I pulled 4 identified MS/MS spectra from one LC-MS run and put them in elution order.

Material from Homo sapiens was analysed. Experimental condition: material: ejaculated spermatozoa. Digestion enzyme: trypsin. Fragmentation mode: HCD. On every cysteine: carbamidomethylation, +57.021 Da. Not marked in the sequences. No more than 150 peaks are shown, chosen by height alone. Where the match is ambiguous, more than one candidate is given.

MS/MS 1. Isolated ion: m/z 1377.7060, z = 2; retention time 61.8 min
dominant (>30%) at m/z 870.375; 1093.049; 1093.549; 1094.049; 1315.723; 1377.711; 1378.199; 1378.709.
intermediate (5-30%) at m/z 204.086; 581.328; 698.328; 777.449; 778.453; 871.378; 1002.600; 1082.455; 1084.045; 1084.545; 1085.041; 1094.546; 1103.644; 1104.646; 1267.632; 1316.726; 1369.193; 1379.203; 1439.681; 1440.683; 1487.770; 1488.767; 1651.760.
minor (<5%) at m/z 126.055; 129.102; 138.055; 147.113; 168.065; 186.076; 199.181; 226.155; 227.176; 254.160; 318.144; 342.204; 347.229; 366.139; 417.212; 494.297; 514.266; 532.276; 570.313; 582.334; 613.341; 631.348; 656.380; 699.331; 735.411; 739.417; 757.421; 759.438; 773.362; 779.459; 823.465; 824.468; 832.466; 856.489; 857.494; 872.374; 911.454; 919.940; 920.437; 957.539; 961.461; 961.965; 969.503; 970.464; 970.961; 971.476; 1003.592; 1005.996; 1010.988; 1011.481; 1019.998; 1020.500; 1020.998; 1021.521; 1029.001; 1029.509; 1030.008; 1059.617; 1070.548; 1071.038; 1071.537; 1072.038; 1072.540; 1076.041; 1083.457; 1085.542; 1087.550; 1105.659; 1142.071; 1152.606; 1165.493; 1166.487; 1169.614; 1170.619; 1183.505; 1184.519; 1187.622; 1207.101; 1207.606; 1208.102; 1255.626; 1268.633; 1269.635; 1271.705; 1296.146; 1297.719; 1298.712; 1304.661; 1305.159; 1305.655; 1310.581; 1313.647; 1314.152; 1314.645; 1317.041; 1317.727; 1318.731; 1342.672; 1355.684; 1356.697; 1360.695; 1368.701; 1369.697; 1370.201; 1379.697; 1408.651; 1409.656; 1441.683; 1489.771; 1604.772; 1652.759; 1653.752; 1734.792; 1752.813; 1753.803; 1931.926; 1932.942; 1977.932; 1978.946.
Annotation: 147.11 -> y(1) +K, 347.23 -> y(3) +TV, 494.30 -> y(4) +F, 581.33 -> y(5) +S, 777.45 -> y(7) +PV, 1002.60 -> y(9) +PK, 1103.64 -> y(10) +T, 1315.72 -> y(12) +PD, 1487.77 -> y(14) +GD, 1931.93 -> y(18), 1093.05 -> y(20)(2+) +PR, 1207.10 -> y(22)(2+) +LD, 227.18 -> b(2) +LL, 342.20 -> b(3) +D, 570.31 -> b(5) +LD, 823.47 -> b(7) +PR, 1152.61 -> b(10) +PTM, 1267.63 -> b(11) +D, 1439.68 -> b(13) +GD, 1651.76 -> b(15) +PD, 1752.81 -> b(16) +T, 1087.55 -> b(20)(2+), 1304.66 -> b(24)(2+), 129.10 -> y(1)-H2O, 759.44 -> y(7)-H2O, 1297.72 -> y(12)-H2O, 1084.05 -> y(20)-H2O(2+), 1734.79 -> b(16)-H2O, 1029.00 -> b(19)-H2O(2+), 199.18 -> a(2), 1368.70 -> p-H2O(2+), 1377.71 -> p(2+), 226.16 -> int PK, 254.16 -> int PR, 532.28 -> int PVSFT, 631.35 -> int PVSFTV, 656.38 -> int PKPVSF, 698.33 -> int PRPTMD, 582.33 -> y(5) 13C, 699.33 -> int PRPTMD 13C, 778.45 -> y(7) 13C, 779.46 -> y(7) 13C2, 824.47 -> b(7) 13C, 1029.51 -> b(19)-H2O(2+) 13C, 1030.01 -> b(19)-H2O(2+) 13C2, 1084.55 -> y(20)-H2O(2+) 13C, 1085.04 -> y(20)-H2O(2+) 13C2, 1085.54 -> y(20)-H2O(2+) 13C3, 1093.55 -> y(20)(2+) 13C, 1094.05 -> y(20)(2+) 13C2, 1094.55 -> y(20)(2+) 13C3, 1104.65 -> y(10) 13C, 1105.66 -> y(10) 13C2, 1207.61 -> y(22)(2+) 13C, 1208.10 -> y(22)(2+) 13C2, 1268.63 -> b(11) 13C, 1269.64 -> b(11) 13C2, 1298.71 -> y(12)-H2O 13C, 1305.16 -> b(24)(2+) 13C, 1305.66 -> b(24)(2+) 13C2, 1316.73 -> y(12) 13C, 1317.73 -> y(12) 13C2, 1318.73 -> y(12) 13C3, 1369.19 -> p-H2O(2+) 13C, 1369.70 -> p-H2O(2+) 13C2, 1370.20 -> p-H2O(2+) 13C3, 1440.68 -> b(13) 13C, 1441.68 -> b(13) 13C2, 1488.77 -> y(14) 13C, 1489.77 -> y(14) 13C2, 1652.76 -> b(15) 13C, 1653.75 -> b(15) 13C2, 1753.80 -> b(16) 13C, 1932.94 -> y(18) 13C
Ranked matches:
- LLDLDPRPTMDGDPDTPKPVSFTVK, very likely

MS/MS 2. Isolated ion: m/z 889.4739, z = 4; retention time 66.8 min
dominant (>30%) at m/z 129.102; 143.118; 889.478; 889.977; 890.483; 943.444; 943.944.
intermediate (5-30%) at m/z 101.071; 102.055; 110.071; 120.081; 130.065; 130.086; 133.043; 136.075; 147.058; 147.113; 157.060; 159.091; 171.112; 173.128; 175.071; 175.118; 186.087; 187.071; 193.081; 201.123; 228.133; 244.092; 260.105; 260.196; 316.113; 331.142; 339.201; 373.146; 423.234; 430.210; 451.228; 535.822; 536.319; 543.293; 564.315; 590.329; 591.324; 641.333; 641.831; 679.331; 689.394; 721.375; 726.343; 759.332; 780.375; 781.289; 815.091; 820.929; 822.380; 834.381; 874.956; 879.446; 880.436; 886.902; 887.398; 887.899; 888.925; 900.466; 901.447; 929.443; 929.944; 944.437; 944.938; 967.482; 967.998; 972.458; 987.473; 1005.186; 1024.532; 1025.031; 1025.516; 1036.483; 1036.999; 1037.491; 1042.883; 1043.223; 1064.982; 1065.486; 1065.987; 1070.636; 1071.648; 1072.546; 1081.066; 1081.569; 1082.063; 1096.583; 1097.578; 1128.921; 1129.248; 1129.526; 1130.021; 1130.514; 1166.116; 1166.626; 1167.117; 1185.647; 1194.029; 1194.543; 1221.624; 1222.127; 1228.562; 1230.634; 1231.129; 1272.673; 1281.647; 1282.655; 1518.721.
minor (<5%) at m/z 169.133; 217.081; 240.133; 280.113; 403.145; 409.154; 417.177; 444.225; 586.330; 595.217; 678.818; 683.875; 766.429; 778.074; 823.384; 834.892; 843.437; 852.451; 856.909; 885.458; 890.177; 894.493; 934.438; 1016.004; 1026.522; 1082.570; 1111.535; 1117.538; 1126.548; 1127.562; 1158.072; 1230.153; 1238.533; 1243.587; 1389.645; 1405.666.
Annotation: 147.11 -> y(1) +K, 260.20 -> y(2) +I, 590.33 -> y(5) +WGS, 689.39 -> y(6) +V, 1070.64 -> y(10), 535.82 -> y(10)(2+), 1185.65 -> y(11) +N[+0.9840], 1272.67 -> y(12) +S, 1024.53 -> y(18)(2+), 1081.07 -> y(19)(2+) +I, 1166.12 -> y(21)(2+) +GI, 1230.15 -> y(22)(2+) +Q, 1128.92 -> y(31)(3+), 171.11 -> b(2) +AV, 331.14 -> b(3) +C, 430.21 -> b(4) +V, 543.29 -> b(5) +L, 843.44 -> b(8) +KGD, 900.47 -> b(9) +G, 1096.58 -> b(11) +PV, 1281.65 -> b(13) +QG, 641.33 -> b(13)(2+), 880.44 -> b(25)(3+), 129.10 -> y(1)-H2O, 130.09 -> y(1)-NH3, 820.93 -> y(15)-NH3(2+), 885.46 -> y(16)-NH3(2+), 1016.00 -> y(18)-NH3(2+), 1072.55 -> y(19)-NH3(2+), 1221.62 -> y(22)-NH3(2+), 143.12 -> a(2), 444.23 -> int WGSI, 101.07 -> Q immonium, 102.06 -> E immonium, 120.08 -> F immonium, 133.04 -> C(cam) immonium, 159.09 -> W immonium, 536.32 -> y(10)(2+) 13C, 641.83 -> b(13)(2+) 13C, 1025.03 -> y(18)(2+) 13C, 1071.65 -> y(10) 13C, 1081.57 -> y(19)(2+) 13C, 1082.06 -> y(19)(2+) 13C2, 1082.57 -> y(19)(2+) 13C3, 1097.58 -> b(11) 13C, 1129.25 -> y(31)(3+) 13C, 1166.63 -> y(21)(2+) 13C, 1167.12 -> y(21)(2+) 13C2, 1222.13 -> y(22)-NH3(2+) 13C, 1282.66 -> b(13) 13C
Ranked matches:
- AVCVLKGDGPVQGIINFEQKESN[+0.9840]GPVKVWGSIK, very likely

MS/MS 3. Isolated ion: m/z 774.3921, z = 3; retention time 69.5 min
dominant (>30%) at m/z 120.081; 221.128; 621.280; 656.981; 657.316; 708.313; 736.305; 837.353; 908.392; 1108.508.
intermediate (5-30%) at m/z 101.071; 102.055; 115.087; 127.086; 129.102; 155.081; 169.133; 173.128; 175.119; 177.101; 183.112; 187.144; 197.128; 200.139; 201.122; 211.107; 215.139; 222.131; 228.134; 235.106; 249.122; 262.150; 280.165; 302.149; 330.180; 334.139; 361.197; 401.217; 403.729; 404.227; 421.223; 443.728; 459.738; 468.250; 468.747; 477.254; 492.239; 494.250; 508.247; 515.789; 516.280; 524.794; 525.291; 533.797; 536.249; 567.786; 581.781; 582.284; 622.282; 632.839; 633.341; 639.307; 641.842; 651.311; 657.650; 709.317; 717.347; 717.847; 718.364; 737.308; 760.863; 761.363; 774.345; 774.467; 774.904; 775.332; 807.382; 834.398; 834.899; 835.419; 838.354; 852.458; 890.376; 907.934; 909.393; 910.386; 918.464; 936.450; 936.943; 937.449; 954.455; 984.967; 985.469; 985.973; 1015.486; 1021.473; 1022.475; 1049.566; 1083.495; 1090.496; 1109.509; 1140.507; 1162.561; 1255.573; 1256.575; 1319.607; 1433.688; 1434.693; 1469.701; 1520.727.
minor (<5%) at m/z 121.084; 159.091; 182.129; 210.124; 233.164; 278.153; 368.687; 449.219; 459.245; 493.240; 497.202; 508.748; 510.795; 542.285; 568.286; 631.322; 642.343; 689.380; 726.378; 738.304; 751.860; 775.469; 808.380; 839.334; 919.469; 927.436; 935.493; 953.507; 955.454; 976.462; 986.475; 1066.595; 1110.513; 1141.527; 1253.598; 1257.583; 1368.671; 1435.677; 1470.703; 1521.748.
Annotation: 175.12 -> y(1) +R, 361.20 -> y(2) +W, 492.24 -> y(3) +M, 621.28 -> y(4) +E, 736.31 -> y(5) +N[+0.9840], 837.35 -> y(6) +T, 908.39 -> y(7) +A, 1021.47 -> y(8) +L, 1108.51 -> y(9) +S, 1255.57 -> y(10) +F, 1368.67 -> y(11) +I, 1469.70 -> y(12) +T, 228.13 -> b(2) +QV, 852.46 -> b(8), 953.51 -> b(9) +T, 477.25 -> b(9)(2+), 1066.60 -> b(10) +I, 533.80 -> b(10)(2+), 890.38 -> y(7)-H2O, 1090.50 -> y(9)-H2O, 210.12 -> b(2)-H2O, 211.11 -> b(2)-NH3, 639.31 -> b(6)-NH3, 368.69 -> b(7)-NH3(2+), 935.49 -> b(9)-H2O, 468.25 -> b(9)-H2O(2+), 468.75 -> b(9)-NH3(2+), 1049.57 -> b(10)-NH3, 524.79 -> b(10)-H2O(2+), 641.84 -> b(12)-H2O(2+), 101.07 -> a(1), 200.14 -> a(2), 169.13 -> int PV-CO, 173.13 -> int VT-CO, 183.11 -> int VT-H2O, 187.14 -> int TI-CO, 197.13 -> int PV, 201.12 -> int VT, 215.14 -> int TI, 235.11 -> int FS, 102.06 -> E immonium, 120.08 -> F immonium, 159.09 -> W immonium, 121.08 -> F immonium 13C, 493.24 -> y(3) 13C, 525.29 -> b(10)-H2O(2+) 13C, 622.28 -> y(4) 13C, 642.34 -> b(12)-H2O(2+) 13C, 737.31 -> y(5) 13C, 838.35 -> y(6) 13C, 909.39 -> y(7) 13C, 1022.48 -> y(8) 13C, 1109.51 -> y(9) 13C, 1110.51 -> y(9) 13C2, 1256.58 -> y(10) 13C, 1257.58 -> y(10) 13C2, 1470.70 -> y(12) 13C
Ranked matches:
- QVEGKNPVTIFSLATN[+0.9840]EMWR, near certain

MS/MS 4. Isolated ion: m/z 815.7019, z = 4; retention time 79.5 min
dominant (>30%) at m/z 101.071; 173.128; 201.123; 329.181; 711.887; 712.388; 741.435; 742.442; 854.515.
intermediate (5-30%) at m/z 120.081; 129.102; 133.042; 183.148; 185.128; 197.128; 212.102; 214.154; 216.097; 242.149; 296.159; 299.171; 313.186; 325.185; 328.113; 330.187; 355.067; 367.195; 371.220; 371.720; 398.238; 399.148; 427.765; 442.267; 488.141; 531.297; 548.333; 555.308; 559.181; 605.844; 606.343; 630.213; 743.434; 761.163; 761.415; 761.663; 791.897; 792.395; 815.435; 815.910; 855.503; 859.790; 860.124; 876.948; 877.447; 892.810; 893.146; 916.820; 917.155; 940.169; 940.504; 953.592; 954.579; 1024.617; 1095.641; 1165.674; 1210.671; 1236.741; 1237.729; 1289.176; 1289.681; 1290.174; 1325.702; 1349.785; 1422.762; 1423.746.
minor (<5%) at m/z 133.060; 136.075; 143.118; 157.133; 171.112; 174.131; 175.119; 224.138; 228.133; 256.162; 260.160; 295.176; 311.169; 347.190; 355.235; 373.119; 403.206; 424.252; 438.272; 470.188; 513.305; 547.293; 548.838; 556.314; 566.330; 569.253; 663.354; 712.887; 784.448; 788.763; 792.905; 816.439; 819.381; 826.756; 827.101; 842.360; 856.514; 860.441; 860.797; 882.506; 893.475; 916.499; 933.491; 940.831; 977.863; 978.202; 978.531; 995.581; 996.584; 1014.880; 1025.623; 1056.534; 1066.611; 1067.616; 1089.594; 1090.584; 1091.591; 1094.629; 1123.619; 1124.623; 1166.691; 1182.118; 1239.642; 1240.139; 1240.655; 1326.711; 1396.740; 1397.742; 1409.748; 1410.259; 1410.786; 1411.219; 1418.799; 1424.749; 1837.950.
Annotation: 175.12 -> y(1) +R, 403.21 -> y(3) +NN, 531.30 -> y(4) +K, 741.44 -> y(6) +PI, 371.22 -> y(6)(2+), 854.52 -> y(7) +I, 427.77 -> y(7)(2+), 953.59 -> y(8) +V, 1024.62 -> y(9) +A, 1095.64 -> y(10) +A, 548.33 -> y(10)(2+), 1210.67 -> y(11) +D, 605.84 -> y(11)(2+), 1325.70 -> y(12) +D, 663.35 -> y(12)(2+), 1422.76 -> y(13) +P, 711.89 -> y(13)(2+), 791.90 -> y(14)(2+) +C, 876.95 -> y(16)(2+) +GI, 933.49 -> y(17)(2+) +L, 1182.12 -> y(21)(2+), 1239.64 -> y(22)(2+) +D, 826.76 -> y(22)(3+), 1289.18 -> y(23)(2+) +V, 859.79 -> y(23)(3+), 892.81 -> y(24)(3+) +V, 916.50 -> y(25)(3+) +A, 1409.75 -> y(26)(2+) +A, 940.17 -> y(26)(3+), 977.86 -> y(27)(3+) +I, 201.12 -> b(2) +TV, 329.18 -> b(3) +Q, 442.27 -> b(4) +I, 513.31 -> b(5) +A, 1123.62 -> y(20)-H2O(2+), 311.17 -> b(3)-H2O, 424.25 -> b(4)-H2O, 566.33 -> b(6)-H2O, 173.13 -> a(2), 143.12 -> int AV-CO, 157.13 -> int IA-CO, 171.11 -> int AV, 185.13 -> int IA, 214.15 -> int QI-CO, 228.13 -> int VQ, 242.15 -> int QI, 256.16 -> int IAA, 313.19 -> int QIA, 328.11 -> int PDD, 399.15 -> int PDDA, 470.19 -> int PDDAA, 488.14 -> int CPDD, 569.25 -> int PDDAAV, 101.07 -> Q immonium, 133.04 -> C(cam) immonium, 174.13 -> a(2) 13C, 330.19 -> b(3) 13C, 371.72 -> y(6)(2+) 13C, 548.84 -> y(10)(2+) 13C, 606.34 -> y(11)(2+) 13C, 712.39 -> y(13)(2+) 13C, 712.89 -> y(13)(2+) 13C2, 742.44 -> y(6) 13C, 792.40 -> y(14)(2+) 13C, 860.12 -> y(23)(3+) 13C, 877.45 -> y(16)(2+) 13C, 893.15 -> y(24)(3+) 13C, 893.48 -> y(24)(3+) 13C2, 940.50 -> y(26)(3+) 13C, 940.83 -> y(26)(3+) 13C2, 978.20 -> y(27)(3+) 13C, 978.53 -> y(27)(3+) 13C2, 1025.62 -> y(9) 13C, 1240.14 -> y(22)(2+) 13C, 1289.68 -> y(23)(2+) 13C, 1290.17 -> y(23)(2+) 13C2, 1326.71 -> y(12) 13C, 1410.26 -> y(26)(2+) 13C
Ranked matches:
- TVQIAAVVDVIRELGICPDDAAVIPIKNNR, near certain